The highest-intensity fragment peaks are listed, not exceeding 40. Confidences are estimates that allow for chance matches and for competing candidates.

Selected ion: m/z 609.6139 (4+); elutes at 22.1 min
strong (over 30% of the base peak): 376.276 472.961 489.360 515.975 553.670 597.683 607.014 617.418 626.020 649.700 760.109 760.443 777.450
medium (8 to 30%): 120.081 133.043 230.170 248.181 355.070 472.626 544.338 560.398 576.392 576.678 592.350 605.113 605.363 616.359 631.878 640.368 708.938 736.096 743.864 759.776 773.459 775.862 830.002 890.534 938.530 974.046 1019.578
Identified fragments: 133.043 is Imm-C(cam); 230.170 is intact tag; 376.276 is y1; 472.961 is b6+++; 489.360 is y2; 515.975 is b7+++; 553.670 is b8+++; 560.398 is y3; 605.113 is parent-H2O++++; 605.363 is parent-NH3++++; 607.014 is b9+++; 617.418 is y4; 626.020 is b10+++; 649.700 is b11+++; 708.938 is b6++; 773.459 is b7++; 777.450 is y5; 830.002 is b8++; 890.534 is y6; 938.530 is b10++; 974.046 is b11++; 1019.578 is y7
Putative IDs:
1. (tmt)-K(tmt)EEK(tmt)VDELC(cam)GALK(tmt) [0.99]
PTMs: a TMT 6/10/11-plex tag on the N-terminus, a TMT 6/10/11-plex tag on K1, a TMT 6/10/11-plex tag on K4, carbamidomethylation on C9 and a TMT 6/10/11-plex tag on K13
Precursor error: -0.5 ppm
Bonds covered: 7 of 12
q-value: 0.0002
Protein's organism: Homo sapiens

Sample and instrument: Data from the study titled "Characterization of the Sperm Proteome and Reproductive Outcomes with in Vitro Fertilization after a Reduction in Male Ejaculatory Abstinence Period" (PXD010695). Organism of origin: Homo sapiens. Sample conditions: material: sperm from semen; clinical group: normal. Proteins were digested with trypsin. These are HCD spectra acquired on Orbitrap Fusion.